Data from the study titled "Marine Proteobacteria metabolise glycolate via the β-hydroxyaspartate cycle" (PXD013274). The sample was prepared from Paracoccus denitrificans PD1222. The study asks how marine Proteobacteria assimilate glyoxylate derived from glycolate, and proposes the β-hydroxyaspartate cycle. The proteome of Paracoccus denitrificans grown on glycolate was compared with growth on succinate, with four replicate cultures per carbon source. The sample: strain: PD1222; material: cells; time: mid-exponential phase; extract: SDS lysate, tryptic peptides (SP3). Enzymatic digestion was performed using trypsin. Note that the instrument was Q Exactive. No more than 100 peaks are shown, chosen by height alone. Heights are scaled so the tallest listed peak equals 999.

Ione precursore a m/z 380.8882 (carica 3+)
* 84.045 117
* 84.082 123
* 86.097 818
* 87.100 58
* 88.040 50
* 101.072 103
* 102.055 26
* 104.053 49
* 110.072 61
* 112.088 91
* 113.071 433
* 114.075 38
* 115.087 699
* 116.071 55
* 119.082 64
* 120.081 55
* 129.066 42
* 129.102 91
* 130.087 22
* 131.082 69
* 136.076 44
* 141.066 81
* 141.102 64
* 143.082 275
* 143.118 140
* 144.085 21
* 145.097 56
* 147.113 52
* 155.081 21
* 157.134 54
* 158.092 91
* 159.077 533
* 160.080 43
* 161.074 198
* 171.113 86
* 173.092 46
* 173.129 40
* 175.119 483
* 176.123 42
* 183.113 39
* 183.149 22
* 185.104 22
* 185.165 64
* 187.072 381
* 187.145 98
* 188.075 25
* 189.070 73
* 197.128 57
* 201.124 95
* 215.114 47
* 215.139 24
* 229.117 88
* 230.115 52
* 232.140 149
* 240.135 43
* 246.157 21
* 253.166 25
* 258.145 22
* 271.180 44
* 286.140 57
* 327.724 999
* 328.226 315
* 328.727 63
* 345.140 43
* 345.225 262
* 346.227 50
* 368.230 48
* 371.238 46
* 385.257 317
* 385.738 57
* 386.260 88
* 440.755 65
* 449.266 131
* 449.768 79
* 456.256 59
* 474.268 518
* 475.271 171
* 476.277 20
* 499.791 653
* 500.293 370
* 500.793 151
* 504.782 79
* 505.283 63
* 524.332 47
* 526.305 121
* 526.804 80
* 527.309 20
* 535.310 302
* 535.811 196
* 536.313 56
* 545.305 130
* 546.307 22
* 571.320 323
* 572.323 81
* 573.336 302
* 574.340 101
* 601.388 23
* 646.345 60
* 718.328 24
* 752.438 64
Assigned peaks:
y1 +R	175.119
y3 +PL	385.257
y4++ +R	271.180
y5++ +I	327.724
y7++ +QD	449.266
y8++ +T	499.791
y9++ +A	535.310
b2 +AA	143.082
y1-NH3	158.092
y3-NH3	368.230
y4-NH3	524.332
y6-NH3	752.438
y7-NH3++	440.755
y9-H2O++	526.305
a2	115.087
int. AT-CO	145.097
int. AT-H2O	155.081
int. AT	173.092
int. DI-CO	201.124
int. DI	229.117
int. TQ	230.115
int. TQD	345.140
immonium Q-NH3	84.045
immonium L/I	86.097
immonium D	88.040
immonium Q	101.072
immonium R-NH3	112.088
immonium L/I 13C	87.100
b2 13C	144.085
y1 13C	176.123
y5++ 13C	328.226
y5++ 13C2	328.727
y3 13C	386.260
y7++ 13C	449.768
y8++ 13C	500.293
y8++ 13C2	500.793
y9-H2O++ 13C	526.804
y9-H2O++ 13C2	527.309
y9++ 13C	535.811
y9++ 13C2	536.313
Best hit: AATQDIRPLR, 0.99
Mods: none
Formula: C48H85N17O15
Precursor mass error: +1.5 ppm
Intensity explained: 55%
Protein's organism: Paracoccus denitrificans
Observed mass: 1139.643 Da